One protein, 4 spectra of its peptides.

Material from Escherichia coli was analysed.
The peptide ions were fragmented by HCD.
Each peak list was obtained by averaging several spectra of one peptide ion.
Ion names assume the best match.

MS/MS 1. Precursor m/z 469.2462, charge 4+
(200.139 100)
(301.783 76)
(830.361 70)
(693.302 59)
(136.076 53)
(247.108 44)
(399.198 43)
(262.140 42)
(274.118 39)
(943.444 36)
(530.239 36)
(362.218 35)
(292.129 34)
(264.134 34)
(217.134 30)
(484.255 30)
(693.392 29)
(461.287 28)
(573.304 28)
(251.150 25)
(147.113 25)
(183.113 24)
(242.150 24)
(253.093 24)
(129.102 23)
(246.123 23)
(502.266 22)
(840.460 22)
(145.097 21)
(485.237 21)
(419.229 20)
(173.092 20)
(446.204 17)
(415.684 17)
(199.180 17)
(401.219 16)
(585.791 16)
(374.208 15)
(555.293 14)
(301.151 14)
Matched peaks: {"830.361": "y6", "693.302": "y5", "136.076": "immonium Y", "399.198": "y3", "262.140": "y2", "274.118": "b2-H2O", "943.444": "y7", "530.239": "y4", "292.129": "b2", "264.134": "a2", "573.304": "b5-H2O", "251.150": "internal-IH", "147.113": "y1", "253.093": "internal-HD", "129.102": "y1-H2O", "502.266": "b4-H2O", "145.097": "internal-TA-CO", "419.229": "b3", "173.092": "internal-TA", "415.684": "y6^2", "401.219": "b3-H2O", "585.791": "y9^2"}
Best candidate: QYI(+14.02)TALNIIHYMHDK (99%)

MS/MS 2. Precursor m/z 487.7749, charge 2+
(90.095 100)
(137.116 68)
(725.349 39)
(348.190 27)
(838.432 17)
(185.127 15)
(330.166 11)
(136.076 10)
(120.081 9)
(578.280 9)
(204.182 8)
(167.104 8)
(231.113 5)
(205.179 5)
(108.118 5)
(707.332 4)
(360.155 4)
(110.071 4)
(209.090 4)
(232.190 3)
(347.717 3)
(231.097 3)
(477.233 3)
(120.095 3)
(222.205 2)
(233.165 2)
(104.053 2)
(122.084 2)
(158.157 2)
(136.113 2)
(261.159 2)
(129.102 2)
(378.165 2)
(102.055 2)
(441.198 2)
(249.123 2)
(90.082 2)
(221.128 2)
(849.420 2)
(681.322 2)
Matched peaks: {"725.349": "y5", "348.190": "y2", "838.432": "y6", "185.127": "y1", "136.076": "immonium Y", "120.081": "immonium F", "578.280": "y4", "707.332": "y5-H2O", "360.155": "internal-FTE-H2O", "232.190": "b2-H2O", "477.233": "y3", "222.205": "a2", "378.165": "internal-FTE", "102.055": "immonium E"}
Best candidate: K(+8.01)IFTEYR(+10.01) (99%)

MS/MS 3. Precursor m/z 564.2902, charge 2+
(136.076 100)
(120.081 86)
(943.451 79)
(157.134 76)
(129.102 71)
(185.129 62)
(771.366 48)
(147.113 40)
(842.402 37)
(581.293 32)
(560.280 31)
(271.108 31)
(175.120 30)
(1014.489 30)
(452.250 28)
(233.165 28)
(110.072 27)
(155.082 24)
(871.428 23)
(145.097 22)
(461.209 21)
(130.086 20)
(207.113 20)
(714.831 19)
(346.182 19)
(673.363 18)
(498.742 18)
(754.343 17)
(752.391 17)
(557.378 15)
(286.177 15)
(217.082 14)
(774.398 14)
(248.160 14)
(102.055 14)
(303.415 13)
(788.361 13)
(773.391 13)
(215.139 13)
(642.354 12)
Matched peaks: {"120.081": "immonium F", "943.451": "y8", "157.134": "a2", "129.102": "y1-H2O", "185.129": "b2", "771.366": "y6", "147.113": "y1", "842.402": "y7", "581.293": "y5", "1014.489": "y9", "452.250": "y4", "130.086": "y1-NH3", "498.742": "y9-H2O^2", "754.343": "y6-NH3", "286.177": "b3", "248.160": "y2", "102.055": "immonium E"}
Best candidate: LATAW(+3.99)EGFTK (99%)

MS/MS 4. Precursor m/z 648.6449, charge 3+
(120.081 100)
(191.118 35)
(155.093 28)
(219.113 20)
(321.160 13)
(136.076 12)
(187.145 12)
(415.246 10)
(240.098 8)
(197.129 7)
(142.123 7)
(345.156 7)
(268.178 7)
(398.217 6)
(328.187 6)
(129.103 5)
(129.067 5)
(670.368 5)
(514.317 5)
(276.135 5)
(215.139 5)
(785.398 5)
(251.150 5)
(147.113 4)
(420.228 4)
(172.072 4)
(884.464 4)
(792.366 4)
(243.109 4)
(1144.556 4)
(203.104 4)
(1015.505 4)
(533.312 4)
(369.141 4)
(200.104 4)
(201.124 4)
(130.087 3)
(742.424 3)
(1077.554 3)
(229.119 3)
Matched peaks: {"321.160": "y2", "187.145": "a2", "197.129": "b2-H2O", "670.368": "y5", "215.139": "b2", "785.398": "y6", "420.228": "y3", "884.464": "y7", "792.366": "y13-NH3^2", "1144.556": "y9", "1015.505": "y8", "533.312": "y4"}
Best candidate: ITEQEAQEMVDHLVMK(+43.01) (99%)

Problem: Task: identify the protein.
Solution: Formate acetyltransferase 1 (pflB, P09373).

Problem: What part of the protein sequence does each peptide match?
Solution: LATAWEGFTK (8-17), KIFTEYR (136-142), ITEQEAQEMVDHLVMK (297-312), QYITALNIIHYMHDK (490-504).

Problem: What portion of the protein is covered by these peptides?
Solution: Coverage = 48/760 residues = 6%.